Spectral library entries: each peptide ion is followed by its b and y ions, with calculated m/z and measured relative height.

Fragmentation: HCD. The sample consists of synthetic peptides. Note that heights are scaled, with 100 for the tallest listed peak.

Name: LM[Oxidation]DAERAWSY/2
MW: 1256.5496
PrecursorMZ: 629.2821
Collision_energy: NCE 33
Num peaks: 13
182.081 54 y1
261.127 12 b2
269.113 25 y2
376.154 8 b3
402.189 5 b7++
682.331 11 y5
732.334 3 b6
803.372 11 b7
811.373 17 y6
882.410 32 y7
989.451 11 b8
997.437 100 y8
1144.473 13 y9

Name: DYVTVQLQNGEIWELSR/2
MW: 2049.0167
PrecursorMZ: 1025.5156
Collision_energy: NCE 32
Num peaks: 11
175.119 46 y1
262.151 31 y2
279.098 81 b2
375.235 28 y3
479.214 40 b4
690.357 30 y5
989.505 36 y8
1103.548 91 y9
1231.607 80 y10
1344.691 100 y11
1472.749 98 y12

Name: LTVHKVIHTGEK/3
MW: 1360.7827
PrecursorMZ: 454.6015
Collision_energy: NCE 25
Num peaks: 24
147.113 18 y1
215.139 28 b2
276.155 2 y2
286.145 12 y5++
333.177 5 y3
342.687 2 y6++
392.222 4 y7++
396.261 5 b7++
434.225 22 y4
451.266 6 b4
456.269 16 y8++
464.790 22 b8++
515.314 2 b9++
524.799 82 y9++
571.283 18 y5
574.333 100 y10++
579.361 4 b5
608.346 29 b11++
624.857 93 y11++
678.430 9 b6
684.367 11 y6
783.436 16 y7
791.514 4 b7
911.531 12 y8

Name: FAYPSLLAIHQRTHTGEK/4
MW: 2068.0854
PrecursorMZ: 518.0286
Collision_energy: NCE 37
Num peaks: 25
147.113 28 y1
219.113 57 b2
276.155 8 y2
333.177 22 y3
365.188 7 y9+++
402.883 6 y10+++
434.225 28 y4
478.749 11 y8++
500.277 12 b13+++
547.279 39 y9++
557.308 9 b10++
563.313 26 y15+++
603.821 22 y10++
621.338 8 b11++
639.339 67 y11++
695.881 64 y12++
752.423 44 y13++
792.429 7 b7
795.939 100 y14++
828.432 15 y7
844.466 24 y15++
956.491 16 y8
1093.550 28 y9
1206.634 11 y10
1277.671 12 y11

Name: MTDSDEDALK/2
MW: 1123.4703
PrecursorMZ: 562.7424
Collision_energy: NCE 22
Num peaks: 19
147.113 5 y1
233.095 57 b2
260.197 2 y2
331.234 3 y3
348.122 8 b3
435.154 3 b4
446.261 3 y4
446.698 2 y8++
497.222 14 y9++
550.181 3 b5
575.304 5 y5
679.224 1 b6
690.330 9 y6
777.362 21 y7
794.251 2 b7
865.288 1 b8
892.389 100 y8
978.372 2 b9
993.437 56 y9